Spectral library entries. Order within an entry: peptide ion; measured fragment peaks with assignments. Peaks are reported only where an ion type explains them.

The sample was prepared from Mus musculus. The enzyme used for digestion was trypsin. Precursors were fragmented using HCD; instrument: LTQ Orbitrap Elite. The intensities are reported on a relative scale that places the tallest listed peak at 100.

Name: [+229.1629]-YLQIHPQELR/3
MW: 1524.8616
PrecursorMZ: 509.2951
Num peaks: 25
101.071 3 immonium Q
110.071 100 immonium H
136.075 5 immonium Y
158.093 3 y(1)-17
175.119 14 y(1)
226.118 8 PQ internal
230.170 39 tag ion
271.175 3 y(2)-17
288.203 16 y(2)
321.683 4 y(5)^2+
355.161 9 PQE internal
365.238 6 a(1)
393.233 21 b(1)
417.246 3 y(3)
468.248 5 PQEL internal
506.318 29 b(2)
528.278 4 y(4)-17
545.305 9 y(4)
606.385 11 a(3)
625.330 4 y(5)-17
634.376 60 b(3)
642.357 46 y(5)
719.469 4 a(4)
747.463 15 b(4)
779.413 6 y(6)
ID confidence: 99%

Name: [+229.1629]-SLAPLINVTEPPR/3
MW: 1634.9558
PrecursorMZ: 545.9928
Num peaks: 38
141.102 2 AP-28 internal
158.092 2 y(1)-17
169.097 2 AP internal
175.119 18 y(1)
183.113 2 VT-18 internal
183.150 5 PL-28 internal
186.124 9 NV-28 internal
201.123 2 VT internal
211.144 3 PL internal
214.118 3 NV internal
228.134 6 IN internal
230.171 12 tag ion
231.097 2 TE internal
255.146 9 y(2)-17
272.172 5 y(2)
317.202 10 b(1)
327.204 2 INV internal
351.213 4 y(3)-18
352.198 25 y(3)-17
369.225 58 y(3)
402.292 7 a(2)
430.286 24 b(2)
473.330 9 a(3)
480.257 2 y(4)-18
498.267 6 y(4)
501.324 100 b(3)
598.377 14 b(4)
599.313 30 y(5)
683.466 19 a(5)
698.383 11 y(6)
711.461 64 b(5)
795.395 4 y(7)-17
796.551 3 a(6)
812.428 23 y(7)
824.548 9 b(6)
908.490 2 y(8)-17
925.506 3 y(8)
938.594 5 b(7)
ID confidence: 99%

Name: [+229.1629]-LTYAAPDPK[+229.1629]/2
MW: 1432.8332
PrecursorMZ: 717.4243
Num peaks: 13
136.075 7 immonium Y
230.170 69 tag ion
315.262 14 a(1)
343.255 23 b(1)
376.275 22 y(1)
444.304 28 b(2)
473.328 100 y(2)
579.376 6 a(3)
607.369 15 b(3)
678.403 27 b(4)
685.408 5 y(4)
749.436 12 b(5)
961.516 13 b(7)
ID confidence: 99%

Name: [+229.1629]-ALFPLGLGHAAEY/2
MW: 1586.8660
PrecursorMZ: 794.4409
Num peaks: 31
110.071 100 immonium H
115.087 2 AA-28 internal
120.081 5 immonium F
136.075 3 immonium Y
143.081 3 AA internal
167.093 20 GH-28 internal
181.109 3 HA-28 internal
183.148 3 PL-28 internal
195.087 11 GH internal
209.104 12 HA internal
211.144 2 PL internal
230.170 26 tag ion
266.125 11 GHA internal
268.165 7 PLG internal
273.213 12 a(1)
293.112 4 y(2)-18
301.207 28 b(1)
381.249 3 PLGL internal
386.300 9 a(2)
414.292 44 b(2)
533.370 12 a(3)
561.360 84 b(3)
568.340 5 b(9)^2+
603.863 4 b(10)^2+
658.409 5 b(4)
771.498 16 b(5)
800.529 3 a(6)
828.520 48 b(6)
913.608 8 a(7)
941.603 21 b(7)
998.625 52 b(8)
ID confidence: 99%